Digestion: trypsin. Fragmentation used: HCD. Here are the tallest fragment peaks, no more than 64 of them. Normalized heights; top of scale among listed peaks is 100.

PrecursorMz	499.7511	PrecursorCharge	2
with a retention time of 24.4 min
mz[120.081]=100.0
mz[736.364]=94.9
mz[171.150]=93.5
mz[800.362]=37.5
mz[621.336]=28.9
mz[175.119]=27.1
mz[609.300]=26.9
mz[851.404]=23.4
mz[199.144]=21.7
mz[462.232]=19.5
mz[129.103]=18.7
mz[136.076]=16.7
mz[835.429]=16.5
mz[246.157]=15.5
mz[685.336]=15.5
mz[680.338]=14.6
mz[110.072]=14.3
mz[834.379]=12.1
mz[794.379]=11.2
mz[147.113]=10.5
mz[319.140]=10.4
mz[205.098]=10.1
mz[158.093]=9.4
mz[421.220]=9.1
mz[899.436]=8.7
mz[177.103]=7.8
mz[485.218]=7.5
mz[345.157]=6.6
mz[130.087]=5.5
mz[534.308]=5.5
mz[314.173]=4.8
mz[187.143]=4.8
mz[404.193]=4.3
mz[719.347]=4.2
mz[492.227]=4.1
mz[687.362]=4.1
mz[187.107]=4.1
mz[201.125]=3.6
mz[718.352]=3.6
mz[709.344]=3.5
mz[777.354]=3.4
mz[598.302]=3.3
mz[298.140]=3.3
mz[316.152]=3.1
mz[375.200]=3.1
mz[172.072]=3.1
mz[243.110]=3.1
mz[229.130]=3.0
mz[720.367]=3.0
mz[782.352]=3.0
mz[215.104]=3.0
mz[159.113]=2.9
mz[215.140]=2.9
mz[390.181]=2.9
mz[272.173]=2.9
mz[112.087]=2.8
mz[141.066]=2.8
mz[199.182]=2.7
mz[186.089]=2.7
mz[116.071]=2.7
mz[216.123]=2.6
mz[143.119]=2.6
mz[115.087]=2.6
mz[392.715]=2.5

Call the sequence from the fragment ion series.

The uncharged mass of the precursor at m/z 499.7511 (2+) is 997.488 Da.

y fragments, read from the C-terminus, starting with one water and one proton (19.018):
y1 175.119: +156.101 = R
y3 485.218: +310.099 = a gap that may be M(+15.99) + Y (this step gives no order)
y4 598.302: +113.084 = L/I
y5 685.336: +87.034 = S
y6 800.362: +115.026 = D
y7 899.436: +99.074 = V
MH+ minus the last y ion: 99.06 = V

b-ion ladder, read starting at the N-terminus, from a single proton (1.007):
b2 199.144: +198.137 = possibly V + V
b3 314.173: +115.029 = D

From these steps alone: VVDSL[310.099 Da]R. Each L may be isoleucine.

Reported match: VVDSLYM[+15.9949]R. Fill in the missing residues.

310.099 = YM[+15.9949] (calculated 310.099)
Whole peptide: calculated 997.490 Da, measured 997.488.

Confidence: secure
Identified fragments: y6-CH4SO 736.364, a2 171.150, y6 800.362, y5-CH4SO 621.336, y1 175.119, b2 199.144, immonium Y 136.076, y7-CH4SO 835.429, y5 685.336, y1-NH3 158.093, y3-CH4SO 421.220, y7 899.436, y3 485.218, y4-CH4SO 534.308, b3 314.173, y4 598.302, internal-DSL-H2O 298.140, internal-DSL 316.152, y6-H2O 782.352, immonium R-NH3 112.087